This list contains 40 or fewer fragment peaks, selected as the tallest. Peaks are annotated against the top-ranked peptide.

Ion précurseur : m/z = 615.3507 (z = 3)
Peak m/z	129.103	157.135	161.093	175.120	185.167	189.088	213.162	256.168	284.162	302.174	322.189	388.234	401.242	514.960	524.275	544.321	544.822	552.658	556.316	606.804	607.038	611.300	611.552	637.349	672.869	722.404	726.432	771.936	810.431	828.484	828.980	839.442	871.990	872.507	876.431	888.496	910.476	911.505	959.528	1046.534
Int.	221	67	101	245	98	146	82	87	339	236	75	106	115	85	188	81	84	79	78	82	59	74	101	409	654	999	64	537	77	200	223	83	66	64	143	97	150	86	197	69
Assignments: 161.093 a2, 175.120 y1, 185.167 internal-LV-CO, 189.088 b2, 213.162 internal-LV, 284.162 b3-H2O, 302.174 b3, 401.242 b4, 514.960 y15(3+), 544.321 y10(2+), 544.822 y10(2+) 13C, 552.658 y16(3+), 637.349 y12(2+), 672.869 y13(2+), 722.404 y14(2+), 726.432 y6-H2O, 771.936 y15(2+), 828.484 y16(2+), 828.980 y16(2+) 13C, 871.990 y17(2+), 888.496 y8, 959.528 y9
Shortlist:
* TSLVVAGEKAGSKLEQAR 99%
Modified residues: none | Theoretical neutral mass: 1843.0163 Da | Backbone bonds with an ion: 10 of 17 | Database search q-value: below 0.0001 | Source protein: DNA ligase (ligA, A0A8S0XZ62) | Location: 662-679 | Taxon: Acididesulfobacillus acetoxydans

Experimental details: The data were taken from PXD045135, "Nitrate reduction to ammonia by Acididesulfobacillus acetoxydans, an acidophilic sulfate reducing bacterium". Sample: Acididesulfobacillus acetoxydans. Experimental condition: strain: DSM 29876; material: cells; medium: anoxic basal medium with glycerol and yeast extract; time: mid-exponential phase; treatment: sulfate as electron acceptor (20 mM sulfate). For digestion, trypsin was used. Acquisition: HCD on Orbitrap Exploris 480.